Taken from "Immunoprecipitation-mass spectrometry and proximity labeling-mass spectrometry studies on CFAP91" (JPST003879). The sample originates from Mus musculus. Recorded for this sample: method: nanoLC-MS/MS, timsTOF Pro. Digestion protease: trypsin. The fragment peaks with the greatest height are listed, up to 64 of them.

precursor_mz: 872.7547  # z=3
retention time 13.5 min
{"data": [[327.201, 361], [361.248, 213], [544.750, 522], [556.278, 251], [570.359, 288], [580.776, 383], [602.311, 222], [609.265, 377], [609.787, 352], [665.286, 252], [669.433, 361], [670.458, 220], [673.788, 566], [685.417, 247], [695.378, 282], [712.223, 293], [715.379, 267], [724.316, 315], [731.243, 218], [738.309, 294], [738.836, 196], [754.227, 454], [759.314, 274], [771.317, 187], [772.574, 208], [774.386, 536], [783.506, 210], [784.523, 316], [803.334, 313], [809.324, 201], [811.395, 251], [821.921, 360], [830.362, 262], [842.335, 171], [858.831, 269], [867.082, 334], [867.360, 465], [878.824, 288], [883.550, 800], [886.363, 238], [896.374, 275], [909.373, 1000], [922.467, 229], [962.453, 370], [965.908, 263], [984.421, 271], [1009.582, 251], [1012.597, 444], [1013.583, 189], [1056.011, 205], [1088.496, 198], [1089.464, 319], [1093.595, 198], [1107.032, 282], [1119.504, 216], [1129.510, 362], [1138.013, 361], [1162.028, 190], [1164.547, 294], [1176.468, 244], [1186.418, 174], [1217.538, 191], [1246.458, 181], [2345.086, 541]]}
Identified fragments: {"y5": 570.359, "y6 +V": 669.433, "y8 +TL": 883.550, "y9 +E": 1012.597, "y20": 2345.086, "b9": 1088.496, "b9^2+": 544.750, "b10 +E": 1217.538, "b10^2+": 609.265, "b11^2+ +E": 673.788, "b12^2+ +E": 738.309, "b14^2+ +EE": 867.360, "y18-H2O^2+": 1056.011, "y19-NH3^2+": 1107.032, "y20-NH3^2+": 1164.547, "b11-NH3^2+": 665.286, "b14-NH3^2+": 858.831, "b15-NH3^2+": 909.373, "b16-NH3^2+": 965.908, "p-NH3^3+": 867.082, "internal LVN": 327.201}
Ranked matches:
1. (+57.02)-LTDTERGEEEEEEETLVNIVPK: 0.25
2. other: 0.75
Neutral mass: 2615.242 Da